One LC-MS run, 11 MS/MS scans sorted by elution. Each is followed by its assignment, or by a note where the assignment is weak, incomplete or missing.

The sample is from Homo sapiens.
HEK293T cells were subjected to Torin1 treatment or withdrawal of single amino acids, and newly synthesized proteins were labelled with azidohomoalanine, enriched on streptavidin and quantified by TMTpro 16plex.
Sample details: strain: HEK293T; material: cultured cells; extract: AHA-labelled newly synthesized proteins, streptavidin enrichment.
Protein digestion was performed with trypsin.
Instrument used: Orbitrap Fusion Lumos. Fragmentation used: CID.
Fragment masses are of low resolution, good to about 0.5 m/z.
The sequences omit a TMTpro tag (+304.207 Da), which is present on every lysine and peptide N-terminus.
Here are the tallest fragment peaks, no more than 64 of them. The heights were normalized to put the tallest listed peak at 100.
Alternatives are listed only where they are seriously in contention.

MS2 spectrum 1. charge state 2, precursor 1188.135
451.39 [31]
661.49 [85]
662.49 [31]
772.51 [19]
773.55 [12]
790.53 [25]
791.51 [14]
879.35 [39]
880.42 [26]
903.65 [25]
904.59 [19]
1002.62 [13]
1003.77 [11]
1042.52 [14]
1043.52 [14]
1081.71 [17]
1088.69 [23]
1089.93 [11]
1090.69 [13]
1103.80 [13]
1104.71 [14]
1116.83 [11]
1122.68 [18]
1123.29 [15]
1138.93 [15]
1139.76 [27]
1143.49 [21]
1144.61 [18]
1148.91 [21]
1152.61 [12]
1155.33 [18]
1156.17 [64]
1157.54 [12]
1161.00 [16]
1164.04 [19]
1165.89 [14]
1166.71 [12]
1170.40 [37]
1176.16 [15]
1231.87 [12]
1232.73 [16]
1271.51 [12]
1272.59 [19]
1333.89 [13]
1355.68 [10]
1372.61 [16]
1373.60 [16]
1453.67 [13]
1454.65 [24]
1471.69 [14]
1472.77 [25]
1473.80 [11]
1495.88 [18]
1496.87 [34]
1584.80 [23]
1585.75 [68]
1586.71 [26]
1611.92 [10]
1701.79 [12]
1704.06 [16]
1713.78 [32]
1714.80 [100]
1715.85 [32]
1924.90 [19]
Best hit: SEGGEDYTGATVIEPLK isolated at M+1, very high, 99%
Marked peaks: 661.49 is y3, 879.35 is b6, 1713.78 is b14, 662.49 is y3 13C, 451.39 is y1, 880.42 is b6 13C, 790.53 is y4, 903.65 is y5, 1584.80 is b13, 1143.49 is b8, 772.51 is y4-H2O, 1495.88 is y11, 1144.61 is b8 13C, 1373.60 is b11 13C, 1372.61 is b11, 791.51 is y4 13C, 1042.52 is b7, 1471.69 is b12, 1103.80 is y7, 1453.67 is b12-H2O, 1002.62 is y6, 1231.87 is y9, 1271.51 is b10, 773.55 is y4-H2O 13C

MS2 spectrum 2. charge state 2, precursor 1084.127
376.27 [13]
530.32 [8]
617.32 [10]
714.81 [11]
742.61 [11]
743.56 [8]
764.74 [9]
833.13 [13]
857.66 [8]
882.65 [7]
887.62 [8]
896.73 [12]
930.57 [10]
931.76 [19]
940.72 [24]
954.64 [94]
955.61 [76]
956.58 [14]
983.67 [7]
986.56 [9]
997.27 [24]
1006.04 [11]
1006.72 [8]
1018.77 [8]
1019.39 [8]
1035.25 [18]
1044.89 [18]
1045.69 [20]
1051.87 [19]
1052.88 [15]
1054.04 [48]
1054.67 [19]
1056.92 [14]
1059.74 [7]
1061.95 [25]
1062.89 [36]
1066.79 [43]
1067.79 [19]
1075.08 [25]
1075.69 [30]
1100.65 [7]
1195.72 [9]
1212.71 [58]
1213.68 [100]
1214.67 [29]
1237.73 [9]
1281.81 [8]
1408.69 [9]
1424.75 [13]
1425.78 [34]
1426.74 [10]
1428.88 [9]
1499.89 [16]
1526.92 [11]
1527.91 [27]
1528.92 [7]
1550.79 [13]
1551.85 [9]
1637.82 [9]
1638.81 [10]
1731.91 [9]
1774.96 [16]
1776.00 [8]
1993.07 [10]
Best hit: APIRPDIVN[Deamidated]FVHTNLR, moderate, 70%
Marked peaks: 1213.68 is y10, 954.64 is b6, 1425.78 is y12, 1214.67 is y10 13C, 1527.91 is b11, 1075.08 is prec-H2O²⁺, 997.27 is b15²⁺, 940.72 is b14²⁺, 1499.89 is a11, 1774.96 is y15-NH3, 833.13 is b12²⁺, 376.27 is b1, 896.73 is y15²⁺, 742.61 is b4, 1426.74 is y12 13C, 1993.07 is b15, 1428.88 is b10, 764.74 is b11²⁺, 1195.72 is y10-H2O, 1408.69 is y12-NH3, 887.62 is y15-H2O²⁺, 1281.81 is b9, 1776.00 is y15-NH3 13C, 983.67 is y8-H2O, 1528.92 is b11 13C, 1100.65 is y9

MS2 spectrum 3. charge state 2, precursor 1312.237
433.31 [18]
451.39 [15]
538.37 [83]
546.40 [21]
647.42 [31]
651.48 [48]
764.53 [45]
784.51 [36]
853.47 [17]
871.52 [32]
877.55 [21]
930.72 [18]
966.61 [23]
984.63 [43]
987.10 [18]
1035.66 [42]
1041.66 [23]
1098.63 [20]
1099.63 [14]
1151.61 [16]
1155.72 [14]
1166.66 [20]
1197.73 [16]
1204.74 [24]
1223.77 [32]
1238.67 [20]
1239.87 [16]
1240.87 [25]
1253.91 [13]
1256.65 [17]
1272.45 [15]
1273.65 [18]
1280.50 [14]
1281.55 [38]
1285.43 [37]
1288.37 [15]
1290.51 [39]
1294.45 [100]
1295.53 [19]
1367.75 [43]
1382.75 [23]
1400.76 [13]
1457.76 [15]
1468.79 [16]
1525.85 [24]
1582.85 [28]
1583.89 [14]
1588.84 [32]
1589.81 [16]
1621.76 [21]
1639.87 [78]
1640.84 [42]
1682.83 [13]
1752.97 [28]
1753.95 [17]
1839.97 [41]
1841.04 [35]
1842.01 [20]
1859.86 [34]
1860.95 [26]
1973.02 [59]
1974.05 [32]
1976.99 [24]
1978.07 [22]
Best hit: QLTHSLGGGTGSGMGTLLISK, high, 85%; or QLTHSLGGGTGSGMGTLLLSK, very low, 10%
Marked peaks, taking the likeliest candidate: 538.37 is y2, 1639.87 is y15, 1973.02 is b18, 651.48 is y3, 764.53 is y4, 1367.75 is y11, 984.63 is b6, 1035.66 is y7, 1640.84 is y15 13C, 1839.97 is y17, 784.51 is b4, 1841.04 is y17 13C, 1859.86 is b17, 1223.77 is y9, 871.52 is b5, 1974.05 is b18 13C, 1588.84 is b14, 647.42 is b3, 1752.97 is y16, 1582.85 is y14, 1860.95 is b17 13C, 1976.99 is y18, 1525.85 is y13, 1041.66 is b7, 966.61 is b6-H2O, 1382.75 is b12-H2O, 1978.07 is y18 13C, 546.40 is b2, 877.55 is y5, 1166.66 is y8, 1238.67 is b10-H2O, 1098.63 is b8, 930.72 is b17²⁺, 987.10 is b18²⁺, 433.31 is b1, 853.47 is b5-H2O, 1256.65 is b10, 1753.95 is y16 13C, 1239.87 is b10-H2O 13C, 1468.79 is y12, 1589.81 is b14 13C, 451.39 is y1, 1457.76 is b13, 1099.63 is b8 13C, 1155.72 is b9, 1583.89 is y14 13C, 1400.76 is b12

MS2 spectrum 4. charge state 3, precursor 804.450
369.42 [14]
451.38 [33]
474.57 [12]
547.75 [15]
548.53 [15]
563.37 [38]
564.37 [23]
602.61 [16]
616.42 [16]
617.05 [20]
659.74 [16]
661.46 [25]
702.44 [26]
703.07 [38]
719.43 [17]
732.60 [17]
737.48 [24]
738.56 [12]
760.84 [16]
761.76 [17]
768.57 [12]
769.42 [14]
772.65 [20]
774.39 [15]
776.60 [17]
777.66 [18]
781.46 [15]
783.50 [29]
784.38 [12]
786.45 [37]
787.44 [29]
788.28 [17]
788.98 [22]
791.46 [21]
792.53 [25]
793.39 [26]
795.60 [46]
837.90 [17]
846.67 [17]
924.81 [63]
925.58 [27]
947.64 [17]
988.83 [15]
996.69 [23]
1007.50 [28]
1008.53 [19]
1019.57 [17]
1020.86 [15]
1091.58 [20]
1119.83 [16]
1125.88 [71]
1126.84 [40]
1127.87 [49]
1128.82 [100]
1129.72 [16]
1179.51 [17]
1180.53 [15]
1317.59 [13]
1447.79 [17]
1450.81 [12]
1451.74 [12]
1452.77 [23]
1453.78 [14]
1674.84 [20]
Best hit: KPLFHGDSEIDQ[Deamidated]LFR, low, 55%; or KPLFHGDSEIDQLFR isolated at M+1, very low, 35%
Marked peaks, taking the likeliest candidate: 924.81 is b11²⁺, 702.44 is b7²⁺, 661.46 is y5-H2O, 792.53 is y6, 737.48 is b1, 1674.84 is y14, 947.64 is b3, 837.90 is y14²⁺, 616.42 is b5²⁺, 659.74 is y11²⁺ or b12³⁺, 774.39 is y6-H2O, 369.42 is b1²⁺, 1317.59 is y11, 474.57 is b3²⁺, 738.56 is b1 13C

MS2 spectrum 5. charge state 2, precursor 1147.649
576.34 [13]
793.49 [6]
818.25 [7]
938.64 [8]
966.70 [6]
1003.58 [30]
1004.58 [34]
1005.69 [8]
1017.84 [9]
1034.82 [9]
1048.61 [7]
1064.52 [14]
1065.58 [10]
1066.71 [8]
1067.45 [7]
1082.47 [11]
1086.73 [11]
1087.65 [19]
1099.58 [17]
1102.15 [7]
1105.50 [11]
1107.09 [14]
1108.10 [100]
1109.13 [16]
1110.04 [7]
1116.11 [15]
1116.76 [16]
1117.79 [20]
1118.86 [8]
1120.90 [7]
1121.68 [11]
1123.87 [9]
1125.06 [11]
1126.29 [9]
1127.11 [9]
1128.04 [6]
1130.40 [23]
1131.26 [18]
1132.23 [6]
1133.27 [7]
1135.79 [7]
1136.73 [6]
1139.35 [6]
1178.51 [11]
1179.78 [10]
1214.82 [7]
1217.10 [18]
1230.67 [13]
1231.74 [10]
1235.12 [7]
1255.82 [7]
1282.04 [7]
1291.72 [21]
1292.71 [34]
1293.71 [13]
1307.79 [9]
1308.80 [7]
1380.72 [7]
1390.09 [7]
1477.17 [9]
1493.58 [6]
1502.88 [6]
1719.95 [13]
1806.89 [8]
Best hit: LASPEYVNLPINGNGK, moderate, 80%
Marked peaks: 1003.58 is y7, 1291.72 is b9, 1099.58 is y8-NH3, 1116.76 is y8, 1064.52 is b7, 576.34 is b3, 1230.67 is y9, 1178.51 is b8, 1065.58 is b7 13C, 1231.74 is y9 13C, 793.49 is y5

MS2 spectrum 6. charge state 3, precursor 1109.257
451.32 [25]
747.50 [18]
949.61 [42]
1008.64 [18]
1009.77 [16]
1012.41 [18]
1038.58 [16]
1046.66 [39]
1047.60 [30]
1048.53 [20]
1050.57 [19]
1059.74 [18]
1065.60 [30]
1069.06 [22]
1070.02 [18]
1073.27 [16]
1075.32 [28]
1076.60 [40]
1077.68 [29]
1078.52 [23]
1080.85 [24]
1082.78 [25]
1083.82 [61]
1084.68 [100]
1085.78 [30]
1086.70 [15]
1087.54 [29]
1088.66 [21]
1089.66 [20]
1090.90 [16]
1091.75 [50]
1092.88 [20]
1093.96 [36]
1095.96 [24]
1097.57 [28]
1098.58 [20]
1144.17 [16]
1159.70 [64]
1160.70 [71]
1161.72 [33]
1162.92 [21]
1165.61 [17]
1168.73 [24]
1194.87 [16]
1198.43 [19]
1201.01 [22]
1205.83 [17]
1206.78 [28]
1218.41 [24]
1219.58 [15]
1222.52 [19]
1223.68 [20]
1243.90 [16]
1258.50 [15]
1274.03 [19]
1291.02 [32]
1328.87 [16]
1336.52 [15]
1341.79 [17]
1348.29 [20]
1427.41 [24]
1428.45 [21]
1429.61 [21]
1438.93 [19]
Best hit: EVVDEGLIPGDGLGAAGLDSSFYGHLK isolated at M+1, low, 55%
Marked peaks: 1159.70 is b8, 1083.82 is y19²⁺, 1076.60 is b20-H2O²⁺, 1046.66 is b7, 1047.60 is b7 13C, 451.32 is y1, 1050.57 is y6-H2O, 747.50 is b4

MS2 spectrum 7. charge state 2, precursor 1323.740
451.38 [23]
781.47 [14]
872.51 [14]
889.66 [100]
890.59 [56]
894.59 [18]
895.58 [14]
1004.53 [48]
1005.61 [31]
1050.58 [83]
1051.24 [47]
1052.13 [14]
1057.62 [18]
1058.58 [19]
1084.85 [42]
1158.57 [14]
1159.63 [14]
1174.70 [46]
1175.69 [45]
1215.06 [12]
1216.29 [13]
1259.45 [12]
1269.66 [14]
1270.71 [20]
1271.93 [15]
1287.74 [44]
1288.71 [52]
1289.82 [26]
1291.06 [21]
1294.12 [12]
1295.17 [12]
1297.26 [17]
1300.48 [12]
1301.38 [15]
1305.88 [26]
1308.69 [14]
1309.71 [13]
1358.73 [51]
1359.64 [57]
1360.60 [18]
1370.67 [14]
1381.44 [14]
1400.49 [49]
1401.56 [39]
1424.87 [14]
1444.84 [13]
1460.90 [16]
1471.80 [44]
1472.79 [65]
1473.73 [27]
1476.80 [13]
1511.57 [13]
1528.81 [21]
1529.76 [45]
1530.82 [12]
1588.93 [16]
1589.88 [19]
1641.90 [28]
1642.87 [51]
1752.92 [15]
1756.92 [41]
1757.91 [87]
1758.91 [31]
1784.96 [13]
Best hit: LAYELYTEALGIDPN[Deamidated]NIK, low, 55%; or LAYELYTEALGIDPNN[Deamidated]IK, very low, 30%
Marked peaks, taking the likeliest candidate: 1359.64 is y10, 1288.71 is y9, 1358.73 is b9, 1175.69 is y8, 1287.74 is b8, 1471.80 is b10, 1756.92 is b13, 1641.90 is b12, 1289.82 is y9 13C, 451.38 is y1, 1528.81 is b11, 1270.71 is y9-H2O, 1589.88 is y12, 1360.60 is y10 13C, 894.59 is b5, 1057.62 is b6, 1752.92 is y13, 1269.66 is b8-H2O, 1158.57 is b7, 872.51 is y5-H2O, 781.47 is b4

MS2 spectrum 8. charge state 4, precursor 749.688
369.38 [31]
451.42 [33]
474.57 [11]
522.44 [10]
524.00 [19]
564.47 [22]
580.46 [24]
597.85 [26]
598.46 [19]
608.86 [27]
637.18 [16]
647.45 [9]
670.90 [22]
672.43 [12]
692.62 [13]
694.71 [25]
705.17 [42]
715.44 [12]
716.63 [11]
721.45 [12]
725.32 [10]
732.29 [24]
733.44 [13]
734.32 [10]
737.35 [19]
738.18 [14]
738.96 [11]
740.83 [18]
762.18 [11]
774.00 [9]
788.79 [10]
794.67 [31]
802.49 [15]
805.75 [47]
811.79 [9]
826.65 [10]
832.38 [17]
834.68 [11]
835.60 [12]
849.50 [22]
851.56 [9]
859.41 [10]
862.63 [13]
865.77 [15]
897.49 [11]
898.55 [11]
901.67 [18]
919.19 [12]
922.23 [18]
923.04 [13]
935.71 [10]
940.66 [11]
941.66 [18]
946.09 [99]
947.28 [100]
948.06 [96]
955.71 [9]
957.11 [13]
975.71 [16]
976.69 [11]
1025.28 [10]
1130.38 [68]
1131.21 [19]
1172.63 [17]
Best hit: KPLVIIAEDVDGEALSTLVLNR plus a sodium ion in place of a proton (+21.982 Da), site not determined, high, 90%
Marked peaks: 1130.38 is y21²⁺, 705.17 is y13²⁺, 369.38 is b1²⁺, 794.67 is b9²⁺, 597.85 is y11²⁺, 580.46 is b5²⁺, 737.35 is b1, 524.00 is b4²⁺, 901.67 is b11²⁺, 975.71 is y18²⁺, 802.49 is y7, 862.63 is y16²⁺, 672.43 is b7²⁺, 919.19 is y17²⁺, 715.44 is y6, 762.18 is y14²⁺, 1025.28 is y19²⁺

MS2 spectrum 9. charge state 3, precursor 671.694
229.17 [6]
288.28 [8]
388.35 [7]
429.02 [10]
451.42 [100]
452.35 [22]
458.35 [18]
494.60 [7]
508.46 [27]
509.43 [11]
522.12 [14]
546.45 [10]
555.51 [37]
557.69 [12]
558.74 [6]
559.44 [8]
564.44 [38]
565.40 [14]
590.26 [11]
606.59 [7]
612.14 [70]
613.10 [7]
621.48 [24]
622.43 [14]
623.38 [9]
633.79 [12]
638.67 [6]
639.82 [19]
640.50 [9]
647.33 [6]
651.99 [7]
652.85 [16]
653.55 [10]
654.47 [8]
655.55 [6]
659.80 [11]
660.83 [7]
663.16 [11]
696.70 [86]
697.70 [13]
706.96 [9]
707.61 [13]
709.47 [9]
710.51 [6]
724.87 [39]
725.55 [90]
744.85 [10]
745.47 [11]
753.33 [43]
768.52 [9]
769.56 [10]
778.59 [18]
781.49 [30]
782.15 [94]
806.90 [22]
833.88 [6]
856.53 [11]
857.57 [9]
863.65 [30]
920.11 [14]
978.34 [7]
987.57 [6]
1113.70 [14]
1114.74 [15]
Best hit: LQYFMEQ[Deamidated]FYGIIR, moderate, 75%; or LQYFMEQFYGIIR isolated at M+1, very low, 5%
Marked peaks, taking the likeliest candidate: 725.55 is y11-H2O²⁺, 696.70 is b8²⁺, 863.65 is b11²⁺, 621.48 is y5, 806.90 is b10²⁺, 778.59 is b9²⁺, 458.35 is y4, 652.85 is y10²⁺, 920.11 is b12²⁺, 856.53 is b4, 546.45 is b2, 769.56 is b9-H2O²⁺, 768.52 is y6, 709.47 is b3, 288.28 is y2, 987.57 is b5

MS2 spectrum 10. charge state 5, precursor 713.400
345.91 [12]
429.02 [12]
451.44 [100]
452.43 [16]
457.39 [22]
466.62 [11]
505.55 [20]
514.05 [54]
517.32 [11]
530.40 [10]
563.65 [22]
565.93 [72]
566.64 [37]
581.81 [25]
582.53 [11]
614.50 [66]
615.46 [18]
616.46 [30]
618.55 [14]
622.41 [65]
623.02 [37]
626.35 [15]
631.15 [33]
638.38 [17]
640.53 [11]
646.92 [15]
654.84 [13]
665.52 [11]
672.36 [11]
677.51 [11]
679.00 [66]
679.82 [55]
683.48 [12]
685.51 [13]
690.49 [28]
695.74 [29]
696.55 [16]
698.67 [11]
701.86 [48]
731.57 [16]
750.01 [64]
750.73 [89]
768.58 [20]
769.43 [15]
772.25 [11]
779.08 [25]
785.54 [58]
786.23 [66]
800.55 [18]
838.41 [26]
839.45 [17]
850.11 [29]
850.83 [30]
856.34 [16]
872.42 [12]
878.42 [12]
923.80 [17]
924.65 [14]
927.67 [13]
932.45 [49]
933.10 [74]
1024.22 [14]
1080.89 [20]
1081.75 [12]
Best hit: TVLLSLQALLAAAEPDDPQDAVVANQYK isolated at M+1, high, 85%
Marked peaks: 451.44 is y1, 614.50 is y2, 514.05 is y6²⁺, 932.45 is y14²⁺, 850.11 is b14²⁺, 615.46 is y2 13C, 800.55 is b5-H2O, 452.43 is y1 13C, 856.34 is y4, 731.57 is b4, 618.55 is b3, 927.67 is y5

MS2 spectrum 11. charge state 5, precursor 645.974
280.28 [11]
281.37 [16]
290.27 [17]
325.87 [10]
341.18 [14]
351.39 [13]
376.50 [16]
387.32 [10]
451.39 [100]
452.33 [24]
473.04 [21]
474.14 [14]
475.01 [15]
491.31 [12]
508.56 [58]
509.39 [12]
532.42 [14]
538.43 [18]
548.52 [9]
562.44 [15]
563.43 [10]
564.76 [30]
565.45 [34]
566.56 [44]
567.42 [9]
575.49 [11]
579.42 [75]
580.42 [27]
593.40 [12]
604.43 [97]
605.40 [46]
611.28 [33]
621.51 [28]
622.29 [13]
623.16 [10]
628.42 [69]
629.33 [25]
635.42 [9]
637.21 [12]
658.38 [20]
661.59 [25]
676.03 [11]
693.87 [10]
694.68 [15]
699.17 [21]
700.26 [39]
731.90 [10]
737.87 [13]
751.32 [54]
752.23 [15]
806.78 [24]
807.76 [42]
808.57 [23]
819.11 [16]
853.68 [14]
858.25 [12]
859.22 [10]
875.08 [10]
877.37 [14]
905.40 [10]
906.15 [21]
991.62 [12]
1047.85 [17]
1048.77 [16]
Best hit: WLPAGDALLQMITIH[Oxidation]LPSPVTAQK isolated at M+1, high, 85%; or WLPAGDALLQM[Oxidation]ITIHLPSPVTAQK isolated at M+1, very low, 15%
Marked peaks, taking the likeliest candidate: 451.39 is y1, 604.43 is b2, 579.42 is y2, 508.56 is b7²⁺, 751.32 is y4, 605.40 is b2 13C, 566.56 is y8²⁺, 807.76 is b12²⁺, 580.42 is y2 13C, 452.33 is y1 13C, 806.78 is y12²⁺, 1047.85 is b16²⁺, 376.50 is y4²⁺, 562.44 is y2-NH3, 752.23 is y4 13C, 491.31 is b1, 858.25 is b13²⁺, 325.87 is y3²⁺